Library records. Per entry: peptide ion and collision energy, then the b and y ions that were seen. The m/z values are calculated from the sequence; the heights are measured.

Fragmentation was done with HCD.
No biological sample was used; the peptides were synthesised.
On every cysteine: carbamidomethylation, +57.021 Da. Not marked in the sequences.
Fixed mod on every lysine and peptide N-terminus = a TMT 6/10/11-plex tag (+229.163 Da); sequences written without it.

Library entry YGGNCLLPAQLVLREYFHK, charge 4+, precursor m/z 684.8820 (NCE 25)
(257.1710 1.47%) "y2++"
(376.2757 2.94%) "y1"
(513.3347 2.94%) "y2"
(577.3365 33.81%) "y12+++"
(615.0312 4.41%) "y13+++"
(621.3194 1.47%) "b4"
(660.8849 2.94%) "y8++"
(717.4269 4.41%) "y9++"
(781.3500 13.23%) "b5"
(816.9748 4.41%) "y11++"
(865.5012 100.00%) "y12++"
(894.4341 20.59%) "b6"
(922.0432 10.30%) "y13++"
(957.5271 1.47%) "b15++"
(1007.5182 17.65%) "b7"
(1112.5929 1.47%) "b17++"

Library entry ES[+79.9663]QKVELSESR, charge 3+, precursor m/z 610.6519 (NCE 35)
(175.1190 41.99%) "y1"
(262.1510 100.00%) "y2"
(359.2128 20.00%) "b1"
(478.2256 5.00%) "y4"
(506.2675 9.00%) "b4++"
(555.8016 7.00%) "b5++"
(588.8429 14.00%) "y8++"
(591.3097 18.01%) "y5"
(620.3229 11.00%) "b6++"
(652.8722 14.00%) "y9++"
(720.3522 9.00%) "y6"
(784.9023 4.00%) "b9++"
(819.4207 6.00%) "y7"

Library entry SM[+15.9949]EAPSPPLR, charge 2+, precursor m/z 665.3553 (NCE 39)
(175.1190 100.00%) "y1"
(288.2030 7.32%) "y2"
(317.2022 39.01%) "b1"
(385.2558 8.54%) "y3"
(464.2376 4.88%) "b2"
(482.3085 58.54%) "y4"
(569.3406 4.88%) "y5"
(593.2802 17.08%) "b3"
(666.3933 35.38%) "y6"
(737.4304 67.09%) "y7"
(866.4730 18.30%) "y8"

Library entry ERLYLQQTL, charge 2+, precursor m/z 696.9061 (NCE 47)
(132.1019 91.72%) "y1"
(233.1496 50.00%) "y2"
(359.2128 83.37%) "b1"
(396.2343 100.00%) "b4++"
(452.7763 45.86%) "b5++"
(515.3139 75.02%) "b2"
(516.8056 83.37%) "b6++"
(580.8349 16.68%) "b7++"
(628.3979 29.18%) "b3"
(791.4613 75.02%) "b4"
(904.5453 70.84%) "b5"
(1032.6040 54.18%) "b6"
(1160.6625 12.50%) "b7"

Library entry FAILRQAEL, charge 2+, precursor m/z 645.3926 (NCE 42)
(132.1019 9.00%) "y1"
(261.1445 2.00%) "y2"
(377.2386 35.01%) "b1"
(415.7761 35.01%) "b5++"
(448.2757 62.01%) "b2"
(460.2402 2.00%) "y4"
(479.8054 7.00%) "b6++"
(515.3240 6.00%) "b7++"
(561.3598 100.00%) "b3"
(579.8453 12.00%) "b8++"
(616.3413 10.00%) "y5"
(674.4438 40.99%) "b4"
(729.4254 12.00%) "y6"
(830.5450 7.00%) "b5"
(842.5094 7.00%) "y7"
(913.5466 22.00%) "y8"

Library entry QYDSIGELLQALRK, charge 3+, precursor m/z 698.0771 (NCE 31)
(358.2288 29.88%) "b1"
(376.2757 21.84%) "y1"
(479.3240 4.60%) "y6++"
(521.2921 5.75%) "b2"
(535.8660 42.53%) "y7++"
(628.8980 9.20%) "y9++"
(636.3190 51.71%) "b3"
(685.4401 4.60%) "y10++"
(723.3511 8.04%) "b4"
(728.9561 100.00%) "y11++"
(786.4695 21.84%) "y12++"
(836.4351 13.79%) "b5"
(844.5566 4.60%) "y5"
(858.9777 12.65%) "b13++"
(868.0012 74.71%) "y13++"
(893.4566 4.60%) "b6"
(957.6407 4.60%) "y6"
(1022.4992 37.94%) "b7"
(1135.5833 16.09%) "b8"
(1248.6674 8.04%) "b9"
(1256.7888 4.60%) "y9"
(1376.7260 3.45%) "b10"